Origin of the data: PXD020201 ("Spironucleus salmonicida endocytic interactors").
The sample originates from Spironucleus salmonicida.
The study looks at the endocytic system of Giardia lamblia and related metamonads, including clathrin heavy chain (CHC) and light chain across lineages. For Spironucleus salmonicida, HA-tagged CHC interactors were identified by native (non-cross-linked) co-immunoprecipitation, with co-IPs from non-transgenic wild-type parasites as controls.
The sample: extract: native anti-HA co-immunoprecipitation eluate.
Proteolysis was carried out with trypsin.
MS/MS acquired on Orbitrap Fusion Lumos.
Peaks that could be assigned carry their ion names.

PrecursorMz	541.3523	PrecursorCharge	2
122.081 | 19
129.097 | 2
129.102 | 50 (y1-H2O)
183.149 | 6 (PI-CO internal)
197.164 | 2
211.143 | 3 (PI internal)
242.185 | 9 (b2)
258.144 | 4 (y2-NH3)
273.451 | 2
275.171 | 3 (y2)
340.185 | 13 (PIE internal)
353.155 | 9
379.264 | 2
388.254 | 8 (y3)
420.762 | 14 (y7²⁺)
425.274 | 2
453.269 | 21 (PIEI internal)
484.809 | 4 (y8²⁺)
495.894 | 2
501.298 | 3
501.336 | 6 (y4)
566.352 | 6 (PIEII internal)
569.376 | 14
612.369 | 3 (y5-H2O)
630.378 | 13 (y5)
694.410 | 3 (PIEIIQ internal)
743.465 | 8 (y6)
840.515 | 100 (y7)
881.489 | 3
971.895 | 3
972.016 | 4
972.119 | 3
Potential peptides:
- LKPIEIIQK, 0.99
Formula: C51H92N12O13 | Matched intensity: 80% | Bond coverage: 7 of 8 | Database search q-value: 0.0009 | From protein: EF-hand domain-containing protein (SS50377_13996, V6LN10) | Organism: Spironucleus salmonicida | Neutral mass: 1080.690 Da